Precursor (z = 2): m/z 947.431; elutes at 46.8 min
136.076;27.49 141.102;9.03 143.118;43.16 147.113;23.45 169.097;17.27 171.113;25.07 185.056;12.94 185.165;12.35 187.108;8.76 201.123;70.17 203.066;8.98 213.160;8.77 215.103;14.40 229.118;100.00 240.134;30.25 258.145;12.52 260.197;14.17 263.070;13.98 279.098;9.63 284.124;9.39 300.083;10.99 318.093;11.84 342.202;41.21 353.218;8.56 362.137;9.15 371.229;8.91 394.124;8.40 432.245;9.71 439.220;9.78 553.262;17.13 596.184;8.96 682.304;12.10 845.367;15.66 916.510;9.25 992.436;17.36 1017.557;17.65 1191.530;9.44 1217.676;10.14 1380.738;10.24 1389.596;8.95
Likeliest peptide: DLIVDM[Oxidation]AQFYENYEK (99%)
PTMs: oxidation on M6
Elemental formula: C85H124N18O29S
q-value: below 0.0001
Organism: Aliivibrio salmonicida
Neutral mass: 1892.847 Da
Order not fixed by the main ion series: D1-L2, V4-M6, A7-Q8, Y13-E14
Peak labels: 147.113 = y1, 439.220 = y3, 553.262 = y4, 682.304 = y5, 845.367 = y6, 992.436 = y7, 1191.530 = y9, 229.118 = b2, 342.202 = b3, 258.145 = y2-H2O, 1389.596 = y11-CH4SO, 201.123 = a2, 185.165 = int IV-CO, 187.108 = int VD-CO, 213.160 = int IV, 215.103 = int VD, 263.070 = int DM[Oxidation], 362.137 = int VDM[Oxidation], 136.076 = imm Y

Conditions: The origin of the sample is Aliivibrio salmonicida LFI1238. Sample details: strain: LFI1238; medium: minimal medium with 1% beta-chitin as sole carbon source; time: mid-exponential phase. Proteins were subjected to digestion with trypsin. These are HCD spectra acquired on Q Exactive.